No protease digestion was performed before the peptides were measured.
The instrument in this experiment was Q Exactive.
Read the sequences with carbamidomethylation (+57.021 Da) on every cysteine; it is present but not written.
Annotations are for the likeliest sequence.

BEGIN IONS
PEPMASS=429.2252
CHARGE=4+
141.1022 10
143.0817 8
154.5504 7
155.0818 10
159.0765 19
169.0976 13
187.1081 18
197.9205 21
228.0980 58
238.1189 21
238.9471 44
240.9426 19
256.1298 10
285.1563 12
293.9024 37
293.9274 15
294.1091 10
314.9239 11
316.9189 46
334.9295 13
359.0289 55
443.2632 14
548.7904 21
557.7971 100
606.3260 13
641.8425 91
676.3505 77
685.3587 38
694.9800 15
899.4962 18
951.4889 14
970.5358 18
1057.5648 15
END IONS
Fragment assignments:
557.80  b12^2
641.84  b14^2
676.35  b15-18^2
685.36  b15^2
548.79  b12-18^2
159.08  int(AS)
187.11  y2
970.54  b10
899.50  b9
1057.56  b11
443.26  b4
606.33  b13^2
169.10  y2-18
155.08  int(GP)
256.13  y3-18
143.08  int(AA)
What it could be:
#1 KADKADKAAASGPASASAP [99%]
Matched intensity: 54%; Protein's organism: Mus musculus; Order taken from the database: K1-K4, A5-A9, A16-S17, A18-P19